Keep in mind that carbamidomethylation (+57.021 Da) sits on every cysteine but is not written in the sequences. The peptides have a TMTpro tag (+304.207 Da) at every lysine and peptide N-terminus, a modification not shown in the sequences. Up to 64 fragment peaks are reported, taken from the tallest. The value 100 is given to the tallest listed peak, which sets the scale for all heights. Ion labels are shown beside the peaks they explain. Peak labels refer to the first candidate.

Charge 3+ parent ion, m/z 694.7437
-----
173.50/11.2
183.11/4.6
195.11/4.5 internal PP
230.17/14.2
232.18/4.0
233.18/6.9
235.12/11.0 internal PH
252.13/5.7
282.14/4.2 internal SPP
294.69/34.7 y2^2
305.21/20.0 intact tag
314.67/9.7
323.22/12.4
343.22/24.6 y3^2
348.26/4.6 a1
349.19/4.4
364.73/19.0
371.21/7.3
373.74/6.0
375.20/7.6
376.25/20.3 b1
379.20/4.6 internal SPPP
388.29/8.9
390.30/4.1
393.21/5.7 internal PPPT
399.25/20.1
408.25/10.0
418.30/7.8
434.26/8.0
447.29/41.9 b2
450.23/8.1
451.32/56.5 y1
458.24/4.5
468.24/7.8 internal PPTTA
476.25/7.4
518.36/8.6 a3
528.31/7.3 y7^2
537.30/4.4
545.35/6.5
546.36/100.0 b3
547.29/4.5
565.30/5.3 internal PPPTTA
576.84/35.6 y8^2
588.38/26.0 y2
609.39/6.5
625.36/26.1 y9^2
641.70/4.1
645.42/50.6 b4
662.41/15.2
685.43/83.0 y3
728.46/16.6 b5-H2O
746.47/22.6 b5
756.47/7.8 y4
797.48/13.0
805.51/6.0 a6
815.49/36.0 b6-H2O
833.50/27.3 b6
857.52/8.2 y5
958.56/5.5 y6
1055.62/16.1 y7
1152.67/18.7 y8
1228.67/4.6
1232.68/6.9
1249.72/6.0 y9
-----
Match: AAVVTSPPPTTAPHK - 0.99
Modifications: only the fixed ones
Elemental formula: C82[13C]14H158N20[15N]4O26
Mass error: -1.8 ppm
Intensity explained: 75%
Cleavages seen: 14 of 14
Protein match: Alpha-adducin (Add1, Q63028)
Residues: 7-21
Organism: Rattus norvegicus
Stretches of unproven order: none

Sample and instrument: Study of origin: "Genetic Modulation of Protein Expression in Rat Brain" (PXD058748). Taxonomy: Rattus norvegicus. Sample details: material: whole brain. The protease here was trypsin. Measured on Orbitrap Fusion (HCD).